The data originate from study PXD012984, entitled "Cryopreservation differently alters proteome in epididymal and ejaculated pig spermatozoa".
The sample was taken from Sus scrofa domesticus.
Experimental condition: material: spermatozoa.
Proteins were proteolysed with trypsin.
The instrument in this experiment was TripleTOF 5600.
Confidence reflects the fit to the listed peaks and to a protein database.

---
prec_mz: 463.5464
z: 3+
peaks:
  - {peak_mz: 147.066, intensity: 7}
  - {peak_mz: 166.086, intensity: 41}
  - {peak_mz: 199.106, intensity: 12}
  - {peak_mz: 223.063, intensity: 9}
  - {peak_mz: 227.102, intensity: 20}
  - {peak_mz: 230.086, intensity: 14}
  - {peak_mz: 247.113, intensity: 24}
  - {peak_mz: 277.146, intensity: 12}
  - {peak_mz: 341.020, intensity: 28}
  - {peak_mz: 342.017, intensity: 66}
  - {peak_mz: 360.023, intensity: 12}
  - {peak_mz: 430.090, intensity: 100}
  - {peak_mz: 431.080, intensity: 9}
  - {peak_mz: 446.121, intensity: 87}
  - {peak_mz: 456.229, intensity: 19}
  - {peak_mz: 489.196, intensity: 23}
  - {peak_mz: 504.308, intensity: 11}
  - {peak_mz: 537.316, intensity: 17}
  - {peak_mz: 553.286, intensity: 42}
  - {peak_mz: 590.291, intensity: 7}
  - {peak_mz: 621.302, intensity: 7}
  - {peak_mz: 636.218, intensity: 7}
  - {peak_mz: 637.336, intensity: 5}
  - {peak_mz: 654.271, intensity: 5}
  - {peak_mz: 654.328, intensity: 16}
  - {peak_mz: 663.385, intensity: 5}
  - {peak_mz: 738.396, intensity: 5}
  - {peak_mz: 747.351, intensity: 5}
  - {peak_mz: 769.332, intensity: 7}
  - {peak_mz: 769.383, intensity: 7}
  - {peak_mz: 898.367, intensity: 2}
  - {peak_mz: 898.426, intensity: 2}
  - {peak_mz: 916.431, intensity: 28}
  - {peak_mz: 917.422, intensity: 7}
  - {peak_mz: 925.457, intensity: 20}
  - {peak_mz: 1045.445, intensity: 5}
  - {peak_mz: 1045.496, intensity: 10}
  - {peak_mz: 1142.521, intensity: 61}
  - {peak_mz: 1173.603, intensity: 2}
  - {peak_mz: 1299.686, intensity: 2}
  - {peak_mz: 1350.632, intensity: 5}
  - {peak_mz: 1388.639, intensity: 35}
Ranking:
1. VM[+15.9949]PEFDTPGHSR (confidence 90%)
Intensity explained: 33%; Source protein: Beta-hexosaminidase subunit beta (HEXB, Q29548); Location: 259-270; Organism: Sus scrofa
Fragment assignments: b2 (247.113), y5++ (277.146), y4 (456.229), PEFD internal (489.196), y5 (553.286), y6 (654.328), y8-H2O (898.426), y8 (916.431), y10 (1142.521), prec (1388.639)